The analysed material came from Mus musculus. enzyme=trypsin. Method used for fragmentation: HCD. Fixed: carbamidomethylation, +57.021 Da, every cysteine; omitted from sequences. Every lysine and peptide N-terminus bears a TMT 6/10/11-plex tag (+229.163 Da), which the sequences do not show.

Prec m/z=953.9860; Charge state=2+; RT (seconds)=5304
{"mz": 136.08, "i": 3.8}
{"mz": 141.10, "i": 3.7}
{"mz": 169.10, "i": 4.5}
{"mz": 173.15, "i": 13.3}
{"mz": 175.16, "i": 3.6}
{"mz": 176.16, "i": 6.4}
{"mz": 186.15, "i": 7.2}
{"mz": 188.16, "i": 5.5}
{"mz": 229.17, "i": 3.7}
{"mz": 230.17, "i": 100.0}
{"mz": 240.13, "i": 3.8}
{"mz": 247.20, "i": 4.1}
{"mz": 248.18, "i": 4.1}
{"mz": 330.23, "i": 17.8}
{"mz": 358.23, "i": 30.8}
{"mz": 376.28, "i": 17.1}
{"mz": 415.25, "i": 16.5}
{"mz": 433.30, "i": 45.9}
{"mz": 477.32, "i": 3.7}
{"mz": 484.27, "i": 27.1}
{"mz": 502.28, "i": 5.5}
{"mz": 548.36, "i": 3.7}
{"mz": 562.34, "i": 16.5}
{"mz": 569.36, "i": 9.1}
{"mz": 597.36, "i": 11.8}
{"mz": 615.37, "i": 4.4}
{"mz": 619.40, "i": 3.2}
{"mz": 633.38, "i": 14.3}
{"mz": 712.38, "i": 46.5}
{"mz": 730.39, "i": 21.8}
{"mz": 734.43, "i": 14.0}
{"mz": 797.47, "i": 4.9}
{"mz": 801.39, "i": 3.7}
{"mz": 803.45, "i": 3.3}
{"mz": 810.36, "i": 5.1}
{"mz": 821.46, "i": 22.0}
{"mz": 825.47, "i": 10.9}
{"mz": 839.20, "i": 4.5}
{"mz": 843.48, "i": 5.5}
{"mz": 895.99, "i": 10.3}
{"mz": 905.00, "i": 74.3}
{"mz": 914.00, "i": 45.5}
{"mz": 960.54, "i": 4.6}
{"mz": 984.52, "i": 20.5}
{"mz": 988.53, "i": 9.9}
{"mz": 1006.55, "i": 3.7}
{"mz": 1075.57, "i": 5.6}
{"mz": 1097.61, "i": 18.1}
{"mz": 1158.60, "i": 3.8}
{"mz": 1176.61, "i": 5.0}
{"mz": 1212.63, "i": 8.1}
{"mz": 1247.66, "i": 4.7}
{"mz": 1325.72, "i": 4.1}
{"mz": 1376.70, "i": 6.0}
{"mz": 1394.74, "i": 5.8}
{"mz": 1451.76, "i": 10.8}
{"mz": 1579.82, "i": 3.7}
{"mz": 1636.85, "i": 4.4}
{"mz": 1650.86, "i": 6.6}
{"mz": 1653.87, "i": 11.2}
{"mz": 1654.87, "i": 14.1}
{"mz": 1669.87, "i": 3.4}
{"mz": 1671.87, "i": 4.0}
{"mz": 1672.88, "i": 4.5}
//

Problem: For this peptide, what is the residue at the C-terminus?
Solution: K = lysine.

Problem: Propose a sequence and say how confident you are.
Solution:
- QGS[Phospho]LDIYSTAEGK	firm

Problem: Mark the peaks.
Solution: 376.28 is y1 | 433.30 is y2 | 562.34 is y3 | 633.38 is y4 | 734.43 is y5 | 821.46 is y6 | 984.52 is y7 | 1097.61 is y8 | 1212.63 is y9 | 1325.72 is y10 | 358.23 is b1 | 415.25 is b2 | 810.36 is b5 | 615.37 is y4-18 | 803.45 is y6-18 | 1394.74 is y11-98 | 1451.76 is y12-98 | 484.27 is b3-98 | 597.36 is b4-98 | 712.38 is b5-98 | 825.47 is b6-98 | 988.53 is b7-98 | 1075.57 is b8-98 | 1176.61 is b9-98 | 1247.66 is b10-98 | 1376.70 is b11-98 | 330.23 is a1 | 905.00 is prec-98^2 | 136.08 is Y immonium | 230.17 is tag ion

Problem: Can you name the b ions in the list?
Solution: b1, b2 and b5.

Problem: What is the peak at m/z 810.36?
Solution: The identity of the m/z 810.36 peak is b5: the first 5 residues (QGSLD), charge 1+.

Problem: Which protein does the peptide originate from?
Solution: SHC-transforming protein 3 (Shc3, Q61120), residues 280 to 292.